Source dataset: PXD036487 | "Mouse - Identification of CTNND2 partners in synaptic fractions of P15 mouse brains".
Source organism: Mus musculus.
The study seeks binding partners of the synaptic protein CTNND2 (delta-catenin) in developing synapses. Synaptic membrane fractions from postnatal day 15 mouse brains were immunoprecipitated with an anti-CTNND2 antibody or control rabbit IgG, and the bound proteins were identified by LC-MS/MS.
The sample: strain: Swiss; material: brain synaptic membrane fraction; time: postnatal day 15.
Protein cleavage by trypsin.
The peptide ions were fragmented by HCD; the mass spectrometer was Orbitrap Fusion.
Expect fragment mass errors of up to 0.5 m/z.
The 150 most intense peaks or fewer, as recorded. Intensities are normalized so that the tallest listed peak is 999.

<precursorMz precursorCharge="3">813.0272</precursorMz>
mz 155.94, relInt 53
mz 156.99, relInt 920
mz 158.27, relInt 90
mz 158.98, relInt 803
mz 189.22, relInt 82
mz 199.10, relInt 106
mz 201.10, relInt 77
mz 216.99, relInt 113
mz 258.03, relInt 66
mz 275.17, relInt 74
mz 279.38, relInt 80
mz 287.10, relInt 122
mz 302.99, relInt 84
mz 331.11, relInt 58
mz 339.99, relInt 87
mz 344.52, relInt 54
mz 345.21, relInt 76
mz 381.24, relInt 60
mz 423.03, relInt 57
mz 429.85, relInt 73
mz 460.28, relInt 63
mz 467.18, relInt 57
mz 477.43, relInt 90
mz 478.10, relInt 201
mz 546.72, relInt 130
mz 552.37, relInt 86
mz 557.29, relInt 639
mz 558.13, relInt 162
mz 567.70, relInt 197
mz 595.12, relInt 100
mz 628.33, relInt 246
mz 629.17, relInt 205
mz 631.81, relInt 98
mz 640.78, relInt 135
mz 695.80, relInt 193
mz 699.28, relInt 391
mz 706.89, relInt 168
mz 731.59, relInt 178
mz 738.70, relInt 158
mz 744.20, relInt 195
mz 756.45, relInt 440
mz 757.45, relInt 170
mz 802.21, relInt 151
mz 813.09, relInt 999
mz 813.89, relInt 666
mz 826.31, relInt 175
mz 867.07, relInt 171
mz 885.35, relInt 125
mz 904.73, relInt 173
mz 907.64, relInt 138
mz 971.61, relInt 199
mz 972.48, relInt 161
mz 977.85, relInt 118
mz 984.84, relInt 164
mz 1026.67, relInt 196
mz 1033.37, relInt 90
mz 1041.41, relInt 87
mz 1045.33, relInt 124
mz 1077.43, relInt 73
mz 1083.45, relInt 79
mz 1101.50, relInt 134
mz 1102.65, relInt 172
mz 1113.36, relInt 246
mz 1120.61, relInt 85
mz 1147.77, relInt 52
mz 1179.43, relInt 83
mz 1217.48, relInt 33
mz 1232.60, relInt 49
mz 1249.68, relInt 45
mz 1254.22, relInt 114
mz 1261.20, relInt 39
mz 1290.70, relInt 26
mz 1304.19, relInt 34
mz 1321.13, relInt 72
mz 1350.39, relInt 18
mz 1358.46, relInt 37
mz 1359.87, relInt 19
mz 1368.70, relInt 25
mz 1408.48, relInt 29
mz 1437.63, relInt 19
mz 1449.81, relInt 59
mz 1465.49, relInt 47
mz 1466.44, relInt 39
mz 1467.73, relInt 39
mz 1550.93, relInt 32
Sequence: GTQRSDVDSSSESESEGAAPSTPR
Reliability: 99%
Mods: none
Formula: C94H153N31O45
Error: -1.6 ppm
Neutral mass: 2436.060 Da
Explained peaks: y1-H2O 156.99, b2 158.98, y5 557.29, y8 756.45, y7 699.28, y6 628.33, b7 744.20, y8 iso1 757.45, y5 iso1 558.13, y11 1101.50, y9 885.35, b3 287.10, y12++ 595.12, b10 1033.37, y5++ 279.38, y4 460.28, b14 1465.49, b12 1249.68, b14 iso1 1466.44